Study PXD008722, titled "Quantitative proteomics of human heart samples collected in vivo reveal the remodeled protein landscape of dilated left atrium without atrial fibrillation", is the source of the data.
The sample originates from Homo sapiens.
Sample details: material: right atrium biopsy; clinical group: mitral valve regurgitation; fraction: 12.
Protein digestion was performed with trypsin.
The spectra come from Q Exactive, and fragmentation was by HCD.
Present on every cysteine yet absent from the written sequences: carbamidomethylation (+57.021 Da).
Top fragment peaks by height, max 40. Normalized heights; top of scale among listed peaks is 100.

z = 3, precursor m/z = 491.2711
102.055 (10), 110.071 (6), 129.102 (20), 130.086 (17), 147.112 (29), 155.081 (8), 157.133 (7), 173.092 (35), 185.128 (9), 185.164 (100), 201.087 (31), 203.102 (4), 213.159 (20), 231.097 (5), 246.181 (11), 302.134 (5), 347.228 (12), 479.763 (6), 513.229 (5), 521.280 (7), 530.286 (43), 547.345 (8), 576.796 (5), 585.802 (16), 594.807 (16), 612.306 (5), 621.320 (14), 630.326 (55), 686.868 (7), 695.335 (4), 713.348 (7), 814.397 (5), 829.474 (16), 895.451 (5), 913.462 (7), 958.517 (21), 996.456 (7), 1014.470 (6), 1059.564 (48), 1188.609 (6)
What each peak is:
- imm E, 102.06
- y1-H2O, 129.10
- y1-NH3, 130.09
- y1, 147.11
- int. IA-CO, 157.13
- int. AE-CO, 173.09
- int. IA, 185.13
- a2, 185.16
- int. AE, 201.09
- int. ET-CO, 203.10
- b2, 213.16
- int. ET, 231.10
- y2, 246.18
- int. AET, 302.13
- y3, 347.23
- y9++, 479.76
- y10-H2O++, 521.28
- y10++, 530.29
- y5, 547.35
- y11-H2O++, 585.80
- y11++, 594.81
- y12-H2O++, 621.32
- y12++, 630.33
- y13++, 686.87
- y8, 829.47
- y9, 958.52
- y10, 1059.56
- y11, 1188.61
Top candidate: VIAETEN(-nh3)GKTVTVK [leaning]